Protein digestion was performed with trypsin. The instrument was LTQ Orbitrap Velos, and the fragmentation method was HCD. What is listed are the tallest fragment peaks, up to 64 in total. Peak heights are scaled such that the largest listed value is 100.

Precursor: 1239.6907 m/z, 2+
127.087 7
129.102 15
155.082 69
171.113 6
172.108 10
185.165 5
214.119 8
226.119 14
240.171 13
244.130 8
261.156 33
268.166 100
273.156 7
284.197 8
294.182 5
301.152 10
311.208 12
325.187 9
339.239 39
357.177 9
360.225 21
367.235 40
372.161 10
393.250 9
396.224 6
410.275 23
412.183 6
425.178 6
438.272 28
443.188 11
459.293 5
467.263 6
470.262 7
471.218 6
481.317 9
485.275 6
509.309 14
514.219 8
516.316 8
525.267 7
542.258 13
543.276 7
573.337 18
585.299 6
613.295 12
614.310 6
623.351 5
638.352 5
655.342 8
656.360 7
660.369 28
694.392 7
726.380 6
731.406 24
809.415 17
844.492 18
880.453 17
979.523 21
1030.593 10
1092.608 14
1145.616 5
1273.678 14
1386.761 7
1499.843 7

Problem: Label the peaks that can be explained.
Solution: y(2) = 261.156, y(3) = 360.225, y(4) = 459.293, y(5) = 516.316, y(6) = 573.337, y(7) = 660.369, y(8) = 731.406, y(9) = 844.492, y(11) = 1030.593, y(12) = 1145.616, y(14) = 1273.678, y(15) = 1386.761, y(16) = 1499.843, b(2) = 155.082, b(3) = 268.166, b(4) = 367.235, b(5) = 438.272, b(6) = 509.309, b(8) = 623.351, b(9) = 694.392, b(10) = 809.415, b(11) = 880.453, b(12) = 979.523, b(13) = 1092.608, y(1)-H2O = 129.102, y(2)-NH3 = 244.130, a(2) = 127.087, a(3) = 240.171, a(4) = 339.239, a(5) = 410.275, a(6) = 481.317, int GL = 171.113, int VN = 214.119, int LVA = 284.197, int SGGV = 301.152, int ADAV = 357.177

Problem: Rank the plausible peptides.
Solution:
1. PGLVAAGGADAVLLGADSVLASGGVVNK: 0.90

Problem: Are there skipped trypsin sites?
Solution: It has none.

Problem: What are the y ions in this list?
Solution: y2, y3, y4, y5, y6, y7, y8, y9, y11, y12, y14, y15 and y16.

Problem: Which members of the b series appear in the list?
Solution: b2, b3, b4, b5, b6, b8, b9, b10, b11, b12 and b13.